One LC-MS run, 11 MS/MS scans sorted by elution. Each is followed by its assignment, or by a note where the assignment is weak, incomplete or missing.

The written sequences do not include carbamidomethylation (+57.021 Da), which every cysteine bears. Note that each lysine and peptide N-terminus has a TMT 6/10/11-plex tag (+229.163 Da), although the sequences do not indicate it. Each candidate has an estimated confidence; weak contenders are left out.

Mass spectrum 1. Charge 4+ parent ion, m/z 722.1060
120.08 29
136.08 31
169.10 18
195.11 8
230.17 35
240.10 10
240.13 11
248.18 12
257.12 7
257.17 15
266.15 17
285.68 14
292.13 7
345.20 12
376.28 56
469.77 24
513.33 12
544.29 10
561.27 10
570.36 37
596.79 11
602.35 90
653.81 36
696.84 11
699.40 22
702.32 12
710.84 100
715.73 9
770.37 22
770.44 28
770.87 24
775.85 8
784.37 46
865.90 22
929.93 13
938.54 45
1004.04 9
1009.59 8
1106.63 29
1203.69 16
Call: DERFEQSAS(fo)NFYQQQAEGHK
Estimated confidence: 0.25
Lower-ranked matches: none
Annotated peaks: F immonium at 120.08, Y immonium at 136.08, cleaved tag at 230.17, internal QQ at 257.12, y2++ at 257.17, y3++ at 285.68, internal YQ at 292.13, b1 at 345.20, y1 at 376.28, y2 at 513.33, b7++ at 561.27, y3 at 570.36, b8++ at 596.79, a3 at 602.35, y4 at 699.40, b10-H2O++ at 702.32, y5 at 770.44, b11-H2O++ at 775.85

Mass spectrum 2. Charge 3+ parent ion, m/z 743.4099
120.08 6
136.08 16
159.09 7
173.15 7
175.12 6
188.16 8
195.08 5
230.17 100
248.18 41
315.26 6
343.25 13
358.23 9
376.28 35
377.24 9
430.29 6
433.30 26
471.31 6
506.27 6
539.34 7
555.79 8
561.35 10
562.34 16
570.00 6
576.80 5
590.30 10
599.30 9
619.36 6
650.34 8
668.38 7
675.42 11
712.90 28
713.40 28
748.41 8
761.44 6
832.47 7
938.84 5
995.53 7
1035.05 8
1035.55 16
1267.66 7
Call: FLEETNRLYAAEGQK via the M+1 peak
Estimated confidence: 0.98
Lower-ranked matches: none
Modifications: only the fixed ones; Molecular formula: C94[13C]8H161N23[15N]2O30; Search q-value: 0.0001
Annotated peaks: F immonium at 120.08, Y immonium at 136.08, cleaved tag at 230.17, y1 at 376.28, b1 at 377.24, y3 at 561.35, b3 at 619.36, b4 at 748.41, y5 at 761.44, y6 at 832.47, y7 at 995.53

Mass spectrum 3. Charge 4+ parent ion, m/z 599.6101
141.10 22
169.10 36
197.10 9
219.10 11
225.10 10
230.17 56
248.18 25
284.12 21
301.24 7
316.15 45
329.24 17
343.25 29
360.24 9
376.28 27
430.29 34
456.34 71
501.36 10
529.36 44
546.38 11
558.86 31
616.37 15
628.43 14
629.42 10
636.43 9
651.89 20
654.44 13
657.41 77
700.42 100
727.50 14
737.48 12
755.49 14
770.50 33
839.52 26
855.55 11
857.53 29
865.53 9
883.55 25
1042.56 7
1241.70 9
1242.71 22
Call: VTVQLSHPADMQLVLRK via the M+2 peak
Estimated confidence: 0.99
Lower-ranked matches: none
Modifications: only the fixed ones; Molecular formula: C101[13C]8H187N27[15N]2O28S; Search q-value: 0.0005
Annotated peaks: internal PA-CO at 141.10, internal PA at 169.10, internal SH-CO at 197.10, internal SH at 225.10, cleaved tag at 230.17, internal PAD at 284.12, a1 at 301.24, b1 at 329.24, y1 at 376.28, b2 at 430.29, a3 at 501.36, b3 at 529.36, y7++ at 558.86, y8++ at 616.37, y3-NH3 at 628.43, a4 at 629.42, y9++ at 651.89, b4 at 657.41, y10++ at 700.42, y4-NH3 at 727.50, b5 at 770.50, b6-H2O at 839.52, b6 at 857.53

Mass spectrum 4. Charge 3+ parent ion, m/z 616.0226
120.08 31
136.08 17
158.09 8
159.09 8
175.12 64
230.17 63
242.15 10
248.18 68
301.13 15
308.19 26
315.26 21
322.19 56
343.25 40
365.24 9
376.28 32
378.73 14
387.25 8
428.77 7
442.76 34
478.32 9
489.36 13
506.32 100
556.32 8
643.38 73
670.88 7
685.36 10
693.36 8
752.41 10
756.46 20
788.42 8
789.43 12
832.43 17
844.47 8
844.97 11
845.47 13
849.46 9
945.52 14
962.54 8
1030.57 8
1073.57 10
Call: IYHLQLFEELRR
Estimated confidence: 0.99
Lower-ranked matches: none
Modifications: only the fixed ones; Molecular formula: C83[13C]4H137N22[15N]O21; Error: -0.2 ppm; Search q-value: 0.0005
Annotated peaks: F immonium at 120.08, Y immonium at 136.08, y1-NH3 at 158.09, y1 at 175.12, cleaved tag at 230.17, internal LQ at 242.15, internal YH at 301.13, a1 at 315.26, b3++ at 322.19, b1 at 343.25, b4++ at 378.73, b5++ at 442.76, a2 at 478.32, b2 at 506.32, y4-NH3 at 556.32, b3 at 643.38, y10++ at 670.88, y5-NH3 at 685.36, y11++ at 752.41, b4 at 756.46, y6-NH3 at 832.43, y6 at 849.46, y7-NH3 at 945.52, y7 at 962.54, y8-NH3 at 1073.57

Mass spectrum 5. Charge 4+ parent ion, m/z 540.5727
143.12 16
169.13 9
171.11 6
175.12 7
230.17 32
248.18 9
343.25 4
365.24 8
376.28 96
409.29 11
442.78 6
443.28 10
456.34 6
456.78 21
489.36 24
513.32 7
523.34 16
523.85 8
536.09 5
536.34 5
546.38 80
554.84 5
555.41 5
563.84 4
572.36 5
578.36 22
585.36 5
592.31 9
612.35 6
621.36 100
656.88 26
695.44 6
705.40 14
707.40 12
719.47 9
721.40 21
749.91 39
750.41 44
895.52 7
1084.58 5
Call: AAALRAEITDAEGLGLK via the M+2 peak
Estimated confidence: 0.99
Lower-ranked matches: none
Modifications: only the fixed ones; Molecular formula: C89[13C]8H167N23[15N]2O29; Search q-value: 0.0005
Annotated peaks: internal GL-CO at 143.12, internal GL at 171.11, cleaved tag at 230.17, y1 at 376.28, b3 at 443.28, b7++ at 456.78, y2 at 489.36, b8++ at 513.32, y3 at 546.38, b9-H2O++ at 554.84, b9++ at 563.84, b10-H2O++ at 612.35, b10++ at 621.36, b11++ at 656.88, b5-NH3 at 695.44, b12++ at 721.40, b13++ at 749.91, b13++ isotope at 750.41, b7-NH3 at 895.52

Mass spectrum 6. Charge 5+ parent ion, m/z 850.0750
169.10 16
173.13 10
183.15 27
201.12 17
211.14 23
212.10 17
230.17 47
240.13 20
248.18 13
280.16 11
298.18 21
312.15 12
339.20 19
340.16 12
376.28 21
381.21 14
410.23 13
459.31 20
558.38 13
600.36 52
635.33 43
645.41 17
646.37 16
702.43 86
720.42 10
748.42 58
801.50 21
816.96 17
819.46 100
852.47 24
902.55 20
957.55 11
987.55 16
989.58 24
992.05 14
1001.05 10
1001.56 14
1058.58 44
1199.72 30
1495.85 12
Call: NSFGLAPAAPLQVHAPLSPNQTVEISLPLSTVGSVM(ox)K via the M+1 peak
Estimated confidence: 0.75
Lower-ranked matches: NSFGLAPAAPLQVHAPLSPNQTVEISLP(ox)LSTVGSVMK via the M+1 peak 0.05; NSFGLAPAAPLQVHAPLSP(ox)NQTVEISLPLSTVGSVMK via the M+1 peak 0.05
Annotated peaks for the first candidate: cleaved tag at 230.17, internal APA at 240.13, internal PLS-H2O at 280.16, internal PLS at 298.18, internal PLQ at 339.20, internal PNQ at 340.16, y1 at 376.28, y2-CH4SO at 459.31, y3-CH4SO at 558.38, b4 at 635.33, y4-CH4SO at 645.41, internal PLQVHA at 646.37, y5-CH4SO at 702.43, a5 at 720.42, b5 at 748.42, y6-CH4SO at 801.50, b14++ at 816.96, b6 at 819.46, b15++ at 852.47, y7-CH4SO at 902.55, b17++ at 957.55, b8 at 987.55, y8-CH4SO at 989.58, b18-H2O++ at 992.05, b18++ at 1001.05, b18++ isotope at 1001.56, b9 at 1058.58, y10-CH4SO at 1199.72, b13 at 1495.85

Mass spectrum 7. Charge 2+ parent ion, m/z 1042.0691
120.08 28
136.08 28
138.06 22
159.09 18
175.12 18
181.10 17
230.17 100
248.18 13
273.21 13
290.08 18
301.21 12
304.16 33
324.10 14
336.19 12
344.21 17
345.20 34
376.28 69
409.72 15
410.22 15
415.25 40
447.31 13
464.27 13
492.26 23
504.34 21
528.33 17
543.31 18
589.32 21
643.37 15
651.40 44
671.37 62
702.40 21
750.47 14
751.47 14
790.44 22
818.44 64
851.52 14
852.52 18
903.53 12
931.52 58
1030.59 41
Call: NALFCLESAWNVAK via the M+2 peak
Estimated confidence: 0.60
Lower-ranked matches: none
Annotated peaks: F immonium at 120.08, W immonium at 159.09, cleaved tag at 230.17, b1 at 344.21, y1 at 376.28, b2 at 415.25, y2 at 447.31, b3 at 528.33

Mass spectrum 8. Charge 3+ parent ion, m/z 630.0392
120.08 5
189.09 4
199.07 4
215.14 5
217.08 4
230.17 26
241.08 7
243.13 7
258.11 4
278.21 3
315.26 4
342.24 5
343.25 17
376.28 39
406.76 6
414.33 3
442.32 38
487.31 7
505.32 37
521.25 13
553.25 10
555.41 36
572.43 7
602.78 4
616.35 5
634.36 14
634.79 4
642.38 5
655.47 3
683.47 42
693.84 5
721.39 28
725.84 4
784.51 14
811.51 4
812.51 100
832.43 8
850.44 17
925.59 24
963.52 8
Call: LVLQEILESEEK
Estimated confidence: 0.99
Lower-ranked matches: none
Modifications: only the fixed ones; Molecular formula: C79[13C]8H148N16[15N]2O27; Error: -0.7 ppm; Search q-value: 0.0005
Annotated peaks: internal ES-CO at 189.09, internal ES-H2O at 199.07, internal EI-CO at 215.14, internal ES at 217.08, cleaved tag at 230.17, internal EI at 243.13, internal QE at 258.11, a1 at 315.26, b1 at 343.25, y1 at 376.28, a2 at 414.33, b2 at 442.32, y2-H2O at 487.31, y2 at 505.32, b3 at 555.41, y3-H2O at 616.35, y3 at 634.36, a4 at 655.47, b4 at 683.47, y4 at 721.39, a5 at 784.51, b5 at 812.51, y5-H2O at 832.43, y5 at 850.44, b6 at 925.59, y6 at 963.52

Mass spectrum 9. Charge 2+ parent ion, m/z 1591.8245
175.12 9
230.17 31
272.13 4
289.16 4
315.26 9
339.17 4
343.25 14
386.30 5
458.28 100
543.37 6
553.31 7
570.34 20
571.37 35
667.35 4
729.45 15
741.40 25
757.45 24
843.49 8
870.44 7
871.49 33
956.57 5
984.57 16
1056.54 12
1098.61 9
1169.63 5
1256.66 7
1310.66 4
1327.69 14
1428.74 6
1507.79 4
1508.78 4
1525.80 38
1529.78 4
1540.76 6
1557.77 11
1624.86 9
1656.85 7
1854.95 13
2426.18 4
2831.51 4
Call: LDLWNLNNDTEVPTASISVEGNPALNR via the M+1 peak
Estimated confidence: 0.99
Lower-ranked matches: none
Modifications: only the fixed ones; Molecular formula: C135[13C]4H222N37[15N]O47; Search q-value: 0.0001
Annotated peaks: y1 at 175.12, cleaved tag at 230.17, y2-NH3 at 272.13, y2 at 289.16, a1 at 315.26, b1 at 343.25, b2 at 458.28, a3 at 543.37, y5-NH3 at 553.31, y5 at 570.34, b3 at 571.37, y6-NH3 at 667.35, a4 at 729.45, y7 at 741.40, b4 at 757.45, a5 at 843.49, y8 at 870.44, b5 at 871.49, a6 at 956.57, b6 at 984.57, y10 at 1056.54, b7 at 1098.61, y11 at 1169.63, y12 at 1256.66, b9-NH3 at 1310.66, b9 at 1327.69, b10 at 1428.74, y15-H2O at 1507.79, y15-NH3 at 1508.78, y15 at 1525.80, a11 at 1529.78, b11-NH3 at 1540.76, b11 at 1557.77, y16 at 1624.86, b12 at 1656.85, b14 at 1854.95

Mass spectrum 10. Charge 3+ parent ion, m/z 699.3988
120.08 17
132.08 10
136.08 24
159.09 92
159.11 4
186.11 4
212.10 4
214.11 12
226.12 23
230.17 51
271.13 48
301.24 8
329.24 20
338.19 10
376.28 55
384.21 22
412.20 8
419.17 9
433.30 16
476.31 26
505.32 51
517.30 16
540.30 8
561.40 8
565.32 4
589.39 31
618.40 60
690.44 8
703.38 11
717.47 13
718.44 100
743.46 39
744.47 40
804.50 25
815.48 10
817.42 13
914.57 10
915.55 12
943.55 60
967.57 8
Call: VFLEPQWYSVLEK
Estimated confidence: 0.99
Lower-ranked matches: none
Modifications: only the fixed ones; Molecular formula: C96[13C]8H156N18[15N]2O25; Error: -0.7 ppm; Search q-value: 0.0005
Annotated peaks: F immonium at 120.08, Y immonium at 136.08, W immonium at 159.09, internal PQ at 226.12, cleaved tag at 230.17, a1 at 301.24, b1 at 329.24, y1 at 376.28, internal PQW at 412.20, b2 at 476.31, y2 at 505.32, a3 at 561.40, b3 at 589.39, y3 at 618.40, a4 at 690.44, y4 at 717.47, b4 at 718.44, y5 at 804.50, b5 at 815.48, a6 at 915.55, b6 at 943.55, y6 at 967.57

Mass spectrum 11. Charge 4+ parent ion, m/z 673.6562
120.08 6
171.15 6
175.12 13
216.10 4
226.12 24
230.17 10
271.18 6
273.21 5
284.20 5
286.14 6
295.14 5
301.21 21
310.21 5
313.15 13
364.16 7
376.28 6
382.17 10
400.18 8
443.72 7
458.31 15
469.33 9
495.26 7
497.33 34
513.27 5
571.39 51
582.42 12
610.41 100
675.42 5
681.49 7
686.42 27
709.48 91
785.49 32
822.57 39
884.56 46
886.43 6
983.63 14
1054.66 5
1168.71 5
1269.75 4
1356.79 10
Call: APVIVIPQSSISTNAVVVDLGLIR via the M+1 peak
Estimated confidence: 0.99
Lower-ranked matches: none
Modifications: only the fixed ones; Molecular formula: C119[13C]4H213N30[15N]O35; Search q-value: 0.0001
Annotated peaks: y1 at 175.12, internal QS at 216.10, internal PQ at 226.12, cleaved tag at 230.17, y2-NH3 at 271.18, a1 at 273.21, internal LGL at 284.20, internal DLG at 286.14, internal PQS-H2O at 295.14, b1 at 301.21, internal PVI at 310.21, internal PQS at 313.15, internal PQSS at 400.18, y4 at 458.31, a3 at 469.33, b3 at 497.33, internal PQSSI at 513.27, y5 at 571.39, a4 at 582.42, b4 at 610.41, a5 at 681.49, y6 at 686.42, b5 at 709.48, y7 at 785.49, b6 at 822.57, y8 at 884.56, y9 at 983.63, y10 at 1054.66, y11 at 1168.71, y12 at 1269.75, y13 at 1356.79

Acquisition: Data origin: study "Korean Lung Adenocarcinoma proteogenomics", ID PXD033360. Source organism: Homo sapiens. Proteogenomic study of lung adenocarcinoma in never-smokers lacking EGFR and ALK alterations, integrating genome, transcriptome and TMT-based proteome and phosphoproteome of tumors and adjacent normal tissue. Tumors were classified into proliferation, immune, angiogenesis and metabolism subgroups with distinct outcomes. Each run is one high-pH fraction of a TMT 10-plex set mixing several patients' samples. The sample: material: lung tissue; clinical group: never-smoker lung adenocarcinoma without EGFR or ALK alteration; extract: tryptic peptides, high-pH reversed-phase fraction, global proteome; fraction: 21. The sample was digested using trypsin. Fragmentation was carried out by HCD, with Q Exactive as the instrument.